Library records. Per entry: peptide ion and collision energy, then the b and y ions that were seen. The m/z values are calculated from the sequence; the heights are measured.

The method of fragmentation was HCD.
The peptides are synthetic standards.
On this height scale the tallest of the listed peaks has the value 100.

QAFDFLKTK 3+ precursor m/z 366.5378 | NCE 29
(147.11,29) y1
(188.63,2) y3++
(200.10,2) b2
(245.17,9) y4++
(248.16,95) y2
(318.71,41) y5++
(376.26,81) y3
(449.76,33) y7++
(476.25,2) b8++
(485.27,2) y8++
(489.34,100) y4
(636.41,69) y5
(751.43,71) y6
(898.50,2) y7

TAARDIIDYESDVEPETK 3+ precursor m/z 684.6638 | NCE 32
(147.11,6) y1
(173.09,9) b2
(248.16,17) y2
(377.20,2) y3
(400.23,1) b4
(428.73,12) b8++
(474.26,79) y4
(510.26,2) b9++
(515.26,8) b5
(574.78,1) b10++
(603.30,18) y5
(628.34,30) b6
(675.81,6) b12++
(702.37,22) y6
(741.43,32) b7
(817.39,20) y7
(856.45,100) b8
(904.43,60) y8
(940.45,2) y16++
(1019.52,29) b9
(1033.47,17) y9
(1148.56,15) b10
(1196.53,2) y10
(1311.56,4) y11
(1350.62,7) b12

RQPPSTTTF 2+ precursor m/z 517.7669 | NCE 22
(166.09,57) y1
(267.13,79) y2
(285.17,34) b2
(368.18,8) y3
(382.22,4) b3
(384.70,6) b7++
(435.23,26) b8++
(469.23,4) y4
(566.30,9) b5
(653.31,4) y6
(667.35,28) b6
(750.37,49) y7
(768.40,100) b7
(869.45,72) b8

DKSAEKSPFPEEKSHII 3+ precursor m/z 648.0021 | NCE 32
(132.10,25) y1
(244.13,55) b2
(245.19,23) y2
(331.16,20) b3
(382.24,11) y3
(402.20,23) b4
(422.21,16) b8++
(469.28,11) y4
(476.76,95) y8++
(495.75,43) b9++
(531.24,14) b5
(544.27,14) b10++
(597.37,9) y5
(598.82,11) y10++
(642.34,64) y11++
(659.34,11) b6
(706.38,20) y12++
(726.41,23) y6
(746.37,25) b7
(770.90,20) y13++
(806.42,20) y14++
(849.41,23) b15++
(849.94,91) y15++
(855.46,16) y7
(905.95,9) b16++
(952.51,100) y8
(990.49,41) b9
(1099.58,11) y9
(1196.63,30) y10

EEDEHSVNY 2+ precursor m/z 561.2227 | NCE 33
(182.08,100) y1
(259.09,8) b2
(296.12,26) y2
(619.28,7) y5
(640.22,22) b5
(727.25,28) b6
(826.32,16) b7
(863.35,10) y7
(940.36,20) b8
(992.40,3) y8